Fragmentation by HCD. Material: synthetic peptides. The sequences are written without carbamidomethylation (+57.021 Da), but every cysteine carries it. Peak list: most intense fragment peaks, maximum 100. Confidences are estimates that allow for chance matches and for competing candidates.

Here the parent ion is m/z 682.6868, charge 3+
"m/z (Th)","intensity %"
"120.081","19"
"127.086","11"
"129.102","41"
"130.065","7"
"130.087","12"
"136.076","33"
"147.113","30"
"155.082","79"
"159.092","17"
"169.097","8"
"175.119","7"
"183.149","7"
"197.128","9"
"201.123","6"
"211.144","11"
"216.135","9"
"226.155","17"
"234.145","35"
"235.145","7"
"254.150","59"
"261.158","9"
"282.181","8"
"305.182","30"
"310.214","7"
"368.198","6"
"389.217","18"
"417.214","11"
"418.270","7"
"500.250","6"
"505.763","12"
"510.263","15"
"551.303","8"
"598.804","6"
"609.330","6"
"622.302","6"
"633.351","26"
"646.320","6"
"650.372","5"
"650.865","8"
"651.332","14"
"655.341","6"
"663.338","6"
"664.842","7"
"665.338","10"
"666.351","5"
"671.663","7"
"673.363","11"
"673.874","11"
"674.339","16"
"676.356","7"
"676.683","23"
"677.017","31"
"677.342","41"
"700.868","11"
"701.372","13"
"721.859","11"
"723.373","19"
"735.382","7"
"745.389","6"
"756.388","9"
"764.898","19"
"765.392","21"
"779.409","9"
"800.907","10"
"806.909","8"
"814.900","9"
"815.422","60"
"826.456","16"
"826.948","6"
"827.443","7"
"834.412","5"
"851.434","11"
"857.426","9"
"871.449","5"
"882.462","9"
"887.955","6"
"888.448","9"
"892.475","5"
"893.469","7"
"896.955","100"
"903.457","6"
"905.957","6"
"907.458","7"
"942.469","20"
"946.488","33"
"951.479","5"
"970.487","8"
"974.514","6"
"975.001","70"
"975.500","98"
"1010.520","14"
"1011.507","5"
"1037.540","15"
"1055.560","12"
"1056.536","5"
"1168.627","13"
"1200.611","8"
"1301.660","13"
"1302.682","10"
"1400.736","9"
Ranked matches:
- PGVYTQVTYYRNWIASK [confident]
Modifications: none | Error: +0.7 ppm | Matched intensity: 64% | Measured neutral mass: 2045.039 Da
Peak identities: 147.11 (y1); 234.15 (y2); 305.18 (y3); 418.27 (y4); 1037.54 (y8); 1200.61 (y9); 1301.66 (y10); 651.33 (y10^2+); 1400.74 (y11); 700.87 (y11^2+); 764.90 (y12^2+); 815.42 (y13^2+); 896.96 (y14^2+); 946.49 (y15^2+); 975.00 (y16^2+); 155.08 (b2); 254.15 (b3); 417.21 (b4); 646.32 (b6); 745.39 (b7); 664.84 (b11^2+); 721.86 (b12^2+); 814.90 (b13^2+); 871.45 (b14^2+); 129.10 (y1-H2O); 130.09 (y1-NH3); 216.14 (y2-H2O); 201.12 (y4-NH3^2+); 701.37 (y6-NH3); 756.39 (y12-NH3^2+); 806.91 (y13-NH3^2+); 887.96 (y14-H2O^2+); 888.45 (y14-NH3^2+); 500.25 (b5-H2O); 127.09 (a2); 226.16 (a3); 389.22 (a4); 676.68 (p-H2O^3+); 677.02 (p-NH3^3+); 136.08 (imm Y); 159.09 (imm W); 665.34 (b11^2+ isotope); 975.50 (y16^2+ isotope)